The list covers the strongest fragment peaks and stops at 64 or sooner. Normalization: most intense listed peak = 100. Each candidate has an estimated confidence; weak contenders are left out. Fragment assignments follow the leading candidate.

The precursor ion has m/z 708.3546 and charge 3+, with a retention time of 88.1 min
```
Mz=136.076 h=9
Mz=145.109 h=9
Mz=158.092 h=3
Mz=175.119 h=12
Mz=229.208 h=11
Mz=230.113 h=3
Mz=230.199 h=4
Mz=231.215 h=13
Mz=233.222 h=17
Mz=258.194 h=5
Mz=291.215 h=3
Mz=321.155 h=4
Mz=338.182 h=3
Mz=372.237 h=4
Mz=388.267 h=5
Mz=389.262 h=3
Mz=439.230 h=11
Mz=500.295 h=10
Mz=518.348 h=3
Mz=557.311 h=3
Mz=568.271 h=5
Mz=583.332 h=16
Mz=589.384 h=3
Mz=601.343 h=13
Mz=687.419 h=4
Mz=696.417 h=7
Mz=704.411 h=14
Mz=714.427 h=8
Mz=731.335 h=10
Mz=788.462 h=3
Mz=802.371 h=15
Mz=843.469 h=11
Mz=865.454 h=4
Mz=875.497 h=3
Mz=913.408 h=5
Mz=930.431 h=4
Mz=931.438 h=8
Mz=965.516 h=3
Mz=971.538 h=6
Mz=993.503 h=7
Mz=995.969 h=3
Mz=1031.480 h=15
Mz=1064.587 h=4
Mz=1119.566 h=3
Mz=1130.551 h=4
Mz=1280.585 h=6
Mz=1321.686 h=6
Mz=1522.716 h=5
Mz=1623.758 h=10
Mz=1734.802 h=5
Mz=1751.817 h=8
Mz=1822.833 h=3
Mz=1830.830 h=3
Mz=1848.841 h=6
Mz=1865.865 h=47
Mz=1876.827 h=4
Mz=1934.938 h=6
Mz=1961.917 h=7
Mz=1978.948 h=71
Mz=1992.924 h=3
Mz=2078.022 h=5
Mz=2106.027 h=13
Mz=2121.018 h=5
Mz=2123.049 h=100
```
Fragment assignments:
y1: 175.119
y2: 338.182
y3: 439.230
y4: 568.271
y5: 731.335
y6: 802.371
y7: 930.431
y8: 1031.480
y9: 1130.551
y12: 1522.716
y13: 1623.758
y14: 1751.817
y15: 1865.865
b1: 258.194
b2: 372.237
b3: 500.295
b4: 601.343
b5: 714.427
b6: 865.454
b7: 993.503
b10: 1321.686
y1-NH3: 158.092
y2-NH3: 321.155
y7-NH3: 913.408
y14-NH3: 1734.802
y15-NH3: 1848.841
b4-H2O: 583.332
b5-H2O: 696.417
a1: 230.199
a7: 965.516
parent: 2123.049
int(QT): 230.113
immonium Y: 136.076
intact tag: 145.109
Likeliest peptide: [iTRAQ4plex]-LNQTIEQVTQAYETYR plus a sodium ion in place of a proton (+21.982 Da), site not determined
Probability: 90%
Protein: Valine--tRNA ligase (valS, Q5F5W0)

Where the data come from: Sample from Neisseria gonorrhoeae. Sample conditions: material: cells; medium: GC agar; time: 20 h growth; extract: whole-cell lysate, tryptic peptides; itraq channels: reference strain ATCC 49226 (114) and three cephalosporin-resistant clinical isolates (115, 116, 117). The protein sample was treated with trypsin for digestion. Which instrument? Q Exactive.